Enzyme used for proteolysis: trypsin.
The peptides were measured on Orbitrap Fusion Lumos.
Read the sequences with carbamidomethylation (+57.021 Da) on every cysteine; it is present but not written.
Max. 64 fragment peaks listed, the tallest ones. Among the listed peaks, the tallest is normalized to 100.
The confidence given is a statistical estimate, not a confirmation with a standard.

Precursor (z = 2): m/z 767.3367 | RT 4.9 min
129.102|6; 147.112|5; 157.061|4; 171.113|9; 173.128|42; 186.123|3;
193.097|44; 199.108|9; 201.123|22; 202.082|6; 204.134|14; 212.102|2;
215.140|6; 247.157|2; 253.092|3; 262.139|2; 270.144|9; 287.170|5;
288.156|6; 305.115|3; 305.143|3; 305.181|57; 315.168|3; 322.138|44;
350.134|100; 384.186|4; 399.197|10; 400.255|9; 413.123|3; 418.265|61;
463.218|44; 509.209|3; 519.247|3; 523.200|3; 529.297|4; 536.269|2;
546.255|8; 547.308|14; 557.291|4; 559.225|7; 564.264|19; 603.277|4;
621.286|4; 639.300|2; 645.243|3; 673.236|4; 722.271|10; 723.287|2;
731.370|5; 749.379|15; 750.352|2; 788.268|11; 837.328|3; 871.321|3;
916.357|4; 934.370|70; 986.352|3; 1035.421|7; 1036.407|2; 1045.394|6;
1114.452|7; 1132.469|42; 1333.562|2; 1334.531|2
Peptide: SLSNPTPDYCHDK, probability 0.99
Modified residues: only the fixed ones; Mass error: +1.5 ppm; Explained intensity: 33%; Cleavages seen: 9 of 12; Residues whose order the peaks leave open: S1-L2, P7-Y9
Fragment annotation:
129.102	y1-H2O
147.112	y1
173.128	a2
201.123	b2
262.139	y2
270.144	b3-H2O
288.156	b3
315.168	internal LSN
384.186	b4-H2O
399.197	y3
413.123	internal CHD
509.209	y8-H2O++
559.225	y4
673.236	internal PDYCH
788.268	internal PDYCHD
916.357	y7-H2O
934.370	y7
1035.421	y8
1114.452	y9-H2O
1132.469	y9